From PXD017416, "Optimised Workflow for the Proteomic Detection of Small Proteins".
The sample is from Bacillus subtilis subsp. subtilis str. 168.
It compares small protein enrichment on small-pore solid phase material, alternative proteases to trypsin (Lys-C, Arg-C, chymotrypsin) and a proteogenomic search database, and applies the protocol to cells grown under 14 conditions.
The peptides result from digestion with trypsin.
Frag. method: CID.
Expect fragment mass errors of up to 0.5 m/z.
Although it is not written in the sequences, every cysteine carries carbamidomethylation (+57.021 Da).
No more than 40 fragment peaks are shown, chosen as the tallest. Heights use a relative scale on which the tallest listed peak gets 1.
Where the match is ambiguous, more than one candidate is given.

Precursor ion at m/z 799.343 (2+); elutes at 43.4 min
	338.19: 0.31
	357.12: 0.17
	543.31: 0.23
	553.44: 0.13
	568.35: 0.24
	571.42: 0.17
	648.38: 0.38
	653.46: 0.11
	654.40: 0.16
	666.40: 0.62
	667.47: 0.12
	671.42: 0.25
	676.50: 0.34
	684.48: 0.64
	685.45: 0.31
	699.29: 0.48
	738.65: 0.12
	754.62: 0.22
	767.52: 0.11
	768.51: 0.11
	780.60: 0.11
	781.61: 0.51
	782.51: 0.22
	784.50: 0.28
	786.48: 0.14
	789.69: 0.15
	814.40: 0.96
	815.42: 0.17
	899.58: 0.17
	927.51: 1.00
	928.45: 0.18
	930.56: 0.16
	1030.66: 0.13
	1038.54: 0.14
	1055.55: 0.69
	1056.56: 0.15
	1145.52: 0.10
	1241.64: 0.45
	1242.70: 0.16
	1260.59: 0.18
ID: IDQWQLDMDDYR (confidence 99%)
PTMs: none
Molecular formula: C69H100N18O24S
Monoisotopic mass: 1596.6879 Da
Matched intensity: 61%
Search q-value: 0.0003
Species: Bacillus subtilis
Precursor neutral mass: 1596.671 Da
Assigned peaks: 927.51 -> y7, 814.40 -> y6, 1055.55 -> y8, 699.29 -> y5, 1241.64 -> y9, 338.19 -> y2, 784.50 -> b6, 671.42 -> b5, 568.35 -> y4, 543.31 -> b4, 1260.59 -> b10, 928.45 -> y7 iso1, 899.58 -> b7, 815.42 -> y6 iso1, 357.12 -> b3, 654.40 -> b5-NH3, 1242.70 -> y9 iso1, 1056.56 -> y8 iso1, 1038.54 -> y8-NH3, 1030.66 -> b8, 767.52 -> b6-NH3, 653.46 -> b5-H2O, 1145.52 -> b9